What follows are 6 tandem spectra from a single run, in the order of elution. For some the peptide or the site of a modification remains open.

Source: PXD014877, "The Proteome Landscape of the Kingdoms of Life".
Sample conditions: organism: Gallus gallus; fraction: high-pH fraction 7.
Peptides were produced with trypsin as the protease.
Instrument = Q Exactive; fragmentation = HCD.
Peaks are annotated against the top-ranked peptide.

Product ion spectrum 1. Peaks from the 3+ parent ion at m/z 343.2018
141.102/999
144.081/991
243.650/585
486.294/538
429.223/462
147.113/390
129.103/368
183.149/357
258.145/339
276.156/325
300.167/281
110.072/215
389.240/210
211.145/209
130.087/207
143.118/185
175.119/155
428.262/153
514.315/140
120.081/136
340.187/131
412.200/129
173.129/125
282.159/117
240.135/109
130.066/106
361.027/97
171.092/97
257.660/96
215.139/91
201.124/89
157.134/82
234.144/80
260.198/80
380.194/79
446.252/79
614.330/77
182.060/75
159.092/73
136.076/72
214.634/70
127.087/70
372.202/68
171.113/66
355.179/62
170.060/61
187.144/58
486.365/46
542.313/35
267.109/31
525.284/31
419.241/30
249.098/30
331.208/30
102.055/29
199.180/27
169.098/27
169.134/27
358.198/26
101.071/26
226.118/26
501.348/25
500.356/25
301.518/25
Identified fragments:
imm(E): 102.055
y1-H2O: 129.103
y1-NH3: 130.087
y1: 147.113
imm(W): 159.092
y4++: 243.650
y2-H2O: 258.145
y2: 276.156
PIE internal: 340.187
b2-NH3: 355.179
b2: 372.202
y3: 389.240
b3-NH3: 412.200
b3: 429.223
y4: 486.294
a4: 514.315
b4-NH3: 525.284
b4: 542.313
Top candidate: K[Carbamidomethyl]WGIPIEK - low or [Carbamidomethyl]-KWGIPIEK - very low
The peaks do not settle the modification site.

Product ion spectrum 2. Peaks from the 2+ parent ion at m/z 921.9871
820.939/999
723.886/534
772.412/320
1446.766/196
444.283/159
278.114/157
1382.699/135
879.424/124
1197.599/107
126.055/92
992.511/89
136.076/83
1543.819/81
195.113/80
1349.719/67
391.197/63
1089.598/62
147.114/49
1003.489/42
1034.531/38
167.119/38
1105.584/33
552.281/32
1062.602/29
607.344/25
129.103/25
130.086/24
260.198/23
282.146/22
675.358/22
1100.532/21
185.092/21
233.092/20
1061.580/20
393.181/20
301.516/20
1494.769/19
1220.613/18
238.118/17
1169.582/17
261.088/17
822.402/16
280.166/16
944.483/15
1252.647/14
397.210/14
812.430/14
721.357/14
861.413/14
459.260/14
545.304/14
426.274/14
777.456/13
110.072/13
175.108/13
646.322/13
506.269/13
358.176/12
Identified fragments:
y1-H2O: 129.103
y1-NH3: 130.086
imm(Y): 136.076
y1: 147.114
PP-CO internal: 167.119
a2: 175.108
b2-H2O: 185.092
PP internal: 195.113
y2: 260.198
b3-H2O: 282.146
PPY internal: 358.176
b4: 397.210
y4-H2O: 426.274
y4: 444.283
y10++: 545.304
PPPPY internal: 552.281
y5: 607.344
PSQGLY internal: 646.322
y12++: 675.358
y13++: 723.886
y14++: 772.412
y7: 777.456
y15-NH3++: 812.430
y15++: 820.939
y10: 1089.598
y11: 1252.647
y12: 1349.719
y13: 1446.766
y14: 1543.819
Top candidate: TTPPPPYPSQGLYPSLK - very high
Elemental formula: C87H131N19O25
Theoretical neutral mass: 1841.9564 Da
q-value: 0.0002
Specificity: one end was not made by the enzyme
Order not shown by the fragments: P8-Q10, G11-L12, P14-S15

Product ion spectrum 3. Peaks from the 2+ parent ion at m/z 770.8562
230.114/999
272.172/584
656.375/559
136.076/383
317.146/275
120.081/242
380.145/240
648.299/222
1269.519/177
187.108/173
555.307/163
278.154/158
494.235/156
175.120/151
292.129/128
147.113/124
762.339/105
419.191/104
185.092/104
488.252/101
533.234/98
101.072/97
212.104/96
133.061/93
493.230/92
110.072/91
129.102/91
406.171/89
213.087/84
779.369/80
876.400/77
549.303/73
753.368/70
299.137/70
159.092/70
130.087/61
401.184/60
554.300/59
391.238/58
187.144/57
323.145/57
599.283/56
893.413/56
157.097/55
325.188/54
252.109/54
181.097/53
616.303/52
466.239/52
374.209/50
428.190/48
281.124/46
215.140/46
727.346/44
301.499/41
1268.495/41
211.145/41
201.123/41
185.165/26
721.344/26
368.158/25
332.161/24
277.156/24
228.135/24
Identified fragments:
imm(Q): 101.072
imm(F): 120.081
y1: 133.061
imm(Y): 136.076
PS-CO internal: 157.097
PS internal: 185.092
PL internal: 211.145
y2-H2O: 212.104
y2-NH3: 213.087
y2: 230.114
LY internal: 277.156
b2: 292.129
y3-H2O: 299.137
y3: 317.146
NPL internal: 325.188
PSF internal: 332.161
PLY internal: 374.209
b3: 406.171
PSFS internal: 419.191
NPLY internal: 488.252
y5-H2O: 533.234
b5-NH3: 599.283
b5: 616.303
y6: 648.299
y7: 762.339
b6: 779.369
b7-NH3: 876.400
b7: 893.413
Top candidate: YQNPLYNPSFSPN - very high
Elemental formula: C71H97N17O22
Theoretical neutral mass: 1539.6994 Da
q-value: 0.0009
Specificity: one end was not made by the enzyme
Order not shown by the fragments: Y1-Q2, P4-L5, P8-F10

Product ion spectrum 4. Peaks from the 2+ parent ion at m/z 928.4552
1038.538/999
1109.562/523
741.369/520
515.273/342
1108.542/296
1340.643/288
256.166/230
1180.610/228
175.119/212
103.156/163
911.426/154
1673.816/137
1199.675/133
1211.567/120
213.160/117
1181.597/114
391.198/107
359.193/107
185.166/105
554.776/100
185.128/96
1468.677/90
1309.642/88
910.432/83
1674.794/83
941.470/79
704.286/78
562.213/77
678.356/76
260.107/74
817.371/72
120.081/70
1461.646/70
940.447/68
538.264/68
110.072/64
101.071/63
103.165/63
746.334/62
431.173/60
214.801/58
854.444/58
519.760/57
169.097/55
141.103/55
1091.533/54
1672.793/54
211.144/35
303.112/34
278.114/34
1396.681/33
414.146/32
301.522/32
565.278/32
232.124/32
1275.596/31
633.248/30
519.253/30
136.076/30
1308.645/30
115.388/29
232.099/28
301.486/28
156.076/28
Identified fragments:
imm(Q): 101.071
AP-CO internal: 141.103
AP internal: 169.097
y1: 175.119
b2: 185.128
IP internal: 211.144
b3: 256.166
MQ internal: 260.107
C[Carbamidomethyl]AA internal: 303.112
QC[Carbamidomethyl]AA internal: 431.173
y6: 741.369
b7: 746.334
b8: 817.371
y7: 854.444
y9: 1038.538
y10: 1109.562
y11: 1180.610
b13: 1340.643
Top candidate: IAAMQC[Carbamidomethyl]AAPSIPEPGWR at M+1 - very high
Elemental formula: C81H127N23O23S2
Theoretical neutral mass: 1853.8917 Da
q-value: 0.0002
Order not shown by the fragments: I1-A2, M4-C6, P9-S10, P12-E13, P14-W16

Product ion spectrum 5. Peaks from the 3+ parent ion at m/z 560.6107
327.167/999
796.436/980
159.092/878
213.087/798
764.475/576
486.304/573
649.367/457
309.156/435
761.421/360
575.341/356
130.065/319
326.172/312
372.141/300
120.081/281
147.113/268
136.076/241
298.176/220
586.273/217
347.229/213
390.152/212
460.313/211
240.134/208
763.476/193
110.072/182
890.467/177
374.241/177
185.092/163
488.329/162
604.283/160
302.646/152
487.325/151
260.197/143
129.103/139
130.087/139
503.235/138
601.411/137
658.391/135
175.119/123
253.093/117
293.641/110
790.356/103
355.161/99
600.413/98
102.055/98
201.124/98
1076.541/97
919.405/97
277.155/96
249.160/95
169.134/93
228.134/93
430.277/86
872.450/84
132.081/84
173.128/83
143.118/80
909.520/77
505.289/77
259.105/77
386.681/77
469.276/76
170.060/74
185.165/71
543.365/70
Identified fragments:
imm(E): 102.055
imm(H): 110.072
y1-H2O: 129.103
y1-NH3: 130.087
y1: 147.113
imm(W): 159.092
b2: 253.093
y2: 260.197
b5-H2O++: 293.641
b5++: 302.646
y3: 347.229
b3-H2O: 372.141
b6-H2O++: 386.681
b3: 390.152
y4: 460.313
b4: 503.235
y5: 575.341
b5-H2O: 586.273
b5: 604.283
y6: 761.421
b6: 790.356
y7-H2O: 872.450
y7: 890.467
b7: 919.405
y8: 1076.541
Top candidate: HDHLTWEWN[Deamidated]LSIK - very high
Elemental formula: C78H110N20O22
Theoretical neutral mass: 1678.8104 Da
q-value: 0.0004
Order not shown by the fragments: H1-D2

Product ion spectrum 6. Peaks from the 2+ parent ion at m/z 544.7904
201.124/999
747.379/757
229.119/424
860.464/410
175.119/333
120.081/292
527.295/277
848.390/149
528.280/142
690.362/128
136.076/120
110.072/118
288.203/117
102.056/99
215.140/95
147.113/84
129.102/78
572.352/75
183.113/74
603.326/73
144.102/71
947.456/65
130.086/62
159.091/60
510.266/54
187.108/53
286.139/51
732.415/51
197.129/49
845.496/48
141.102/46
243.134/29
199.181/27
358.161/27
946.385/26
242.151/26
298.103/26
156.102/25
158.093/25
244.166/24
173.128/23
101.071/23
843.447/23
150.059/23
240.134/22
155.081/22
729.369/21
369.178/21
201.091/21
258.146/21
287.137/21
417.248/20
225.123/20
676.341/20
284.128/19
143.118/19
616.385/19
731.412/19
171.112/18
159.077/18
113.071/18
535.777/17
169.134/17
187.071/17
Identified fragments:
imm(E): 102.056
LG-CO internal: 143.118
y1-NH3: 158.093
imm(W): 159.091
LG internal: 171.112
y1: 175.119
a2: 201.124
EL-CO internal: 215.140
EL-H2O internal: 225.123
b2: 229.119
LGS-H2O internal: 240.134
EL internal: 243.134
LGS internal: 258.146
y2: 288.203
y3: 417.248
y4: 603.326
y5: 690.362
y6-H2O: 729.369
y6: 747.379
y7: 860.464
Top candidate: DLLGSWELR - very high
Elemental formula: C49H77N13O15
Theoretical neutral mass: 1087.5662 Da
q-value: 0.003
Specificity: one end was not made by the enzyme
Order not shown by the fragments: D1-L2